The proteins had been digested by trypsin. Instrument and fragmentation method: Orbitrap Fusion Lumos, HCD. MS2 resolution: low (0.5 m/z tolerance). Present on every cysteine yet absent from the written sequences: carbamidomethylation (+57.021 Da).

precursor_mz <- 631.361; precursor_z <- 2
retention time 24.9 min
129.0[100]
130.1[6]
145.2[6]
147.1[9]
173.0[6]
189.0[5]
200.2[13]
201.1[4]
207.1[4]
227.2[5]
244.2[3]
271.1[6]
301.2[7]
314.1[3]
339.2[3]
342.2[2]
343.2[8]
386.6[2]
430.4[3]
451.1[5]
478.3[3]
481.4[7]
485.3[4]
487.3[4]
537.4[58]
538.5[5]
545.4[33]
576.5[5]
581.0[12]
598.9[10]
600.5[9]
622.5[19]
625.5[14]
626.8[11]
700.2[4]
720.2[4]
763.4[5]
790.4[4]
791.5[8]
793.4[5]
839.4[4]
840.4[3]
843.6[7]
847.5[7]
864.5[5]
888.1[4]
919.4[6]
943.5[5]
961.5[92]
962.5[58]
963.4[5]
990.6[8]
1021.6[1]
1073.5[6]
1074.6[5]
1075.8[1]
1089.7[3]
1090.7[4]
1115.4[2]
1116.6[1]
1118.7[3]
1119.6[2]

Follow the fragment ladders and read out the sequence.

The precursor ion at m/z 631.361 carries charge 2+, so its neutral mass is 1260.707 Da.

The y-ion series, read from the C-terminus, with a start of 19.018 (water plus a proton):
y1 147.1: +128.1 = K/Q
y3 343.2: +196.1 = a mass that would fit P + V
y4 430.4: +87.2 = S
y5 487.3: +56.9 = G
y6 600.5: +113.2 = L/I
y7 763.4: +162.9 = Y
y8 864.5: +101.1 = T
y9 961.5: +97.0 = P
y10 1089.7: +128.2 = K/Q
Interval from the last y ion to the full peptide (MH+): 172.0 = a mass that would fit A + T, or D + G

b ladder as read from the N-terminus, with a proton (1.007) as the base:
b2 173.0: +172.0 = a mass that would fit A + T, or D + G
b3 301.2: +128.2 = K/Q
b 919.4: +618.2 = residues left unassigned
b 1115.4: +196.0 = a mass that would fit P + V
MH+ - H2O - last b ion: 128.3 = K/Q

So far the sequence reads {172.0}(K/Q)PTYLGS{196.0}(K/Q), with masses in place of the unread parts. Mass does not tell L from I, so L stands for either.

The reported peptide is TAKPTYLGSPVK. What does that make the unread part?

172.0 = TA (calculated 172.085)
196.0 = PV (calculated 196.121)
Total: 1260.708 Da calculated, 1260.707 Da from the precursor.

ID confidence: very strong
Peak labels:
| m/z | ion |
|---|---|
| 129.0 | y1-18 |
| 145.2 | a2 |
| 147.1 | y1 |
| 173.0 | b2 |
| 301.2 | b3 |
| 343.2 | y3 |
| 430.4 | y4 |
| 487.3 | y5 |
| 545.4 | y10(2+) |
| 581.0 | y11(2+) |
| 600.5 | y6 |
| 622.5 | precursor-18(2+) |
| 763.4 | y7 |
| 847.5 | y8-17 |
| 864.5 | y8 |
| 919.4 | b9 |
| 943.5 | y9-18 |
| 961.5 | y9 |
| 962.5 | y9 M+1 |
| 1089.7 | y10 |
| 1115.4 | b11 |
| 1116.6 | b11 M+1 |